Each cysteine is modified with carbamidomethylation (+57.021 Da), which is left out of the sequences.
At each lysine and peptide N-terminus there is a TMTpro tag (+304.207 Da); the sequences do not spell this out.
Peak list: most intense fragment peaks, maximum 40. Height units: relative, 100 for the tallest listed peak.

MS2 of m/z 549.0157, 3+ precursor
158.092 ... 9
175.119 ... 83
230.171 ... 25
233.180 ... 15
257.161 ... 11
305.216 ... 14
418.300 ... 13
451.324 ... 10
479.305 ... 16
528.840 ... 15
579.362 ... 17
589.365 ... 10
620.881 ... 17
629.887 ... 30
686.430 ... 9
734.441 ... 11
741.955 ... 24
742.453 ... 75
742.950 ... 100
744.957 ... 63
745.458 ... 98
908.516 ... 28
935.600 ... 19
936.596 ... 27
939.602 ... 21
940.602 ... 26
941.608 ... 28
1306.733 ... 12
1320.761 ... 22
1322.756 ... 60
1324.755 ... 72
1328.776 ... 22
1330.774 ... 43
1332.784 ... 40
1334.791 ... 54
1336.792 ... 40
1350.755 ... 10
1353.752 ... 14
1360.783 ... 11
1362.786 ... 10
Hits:
  KYGVTTIVR, 50%
  KYGVTTLVR, 50%
Mass alone cannot separate the I and L versions.
Observed mass: 1644.025 Da
Annotation (best match): 175.119 is y1, 589.365 is y5, 745.458 is y7, 908.516 is y8, 479.305 is b3^2, 528.840 is b4^2, 579.362 is b5^2, 629.887 is b6^2, 686.430 is b7^2, 158.092 is y1-NH3, 257.161 is y2-NH3, 620.881 is b6-H2O^2, 305.216 is whole tag

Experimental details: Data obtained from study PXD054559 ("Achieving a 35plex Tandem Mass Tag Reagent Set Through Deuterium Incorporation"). This sample is of Homo sapiens origin. Sample details: material: cells. Proteolytic enzyme: trypsin. Fragmentation | HCD.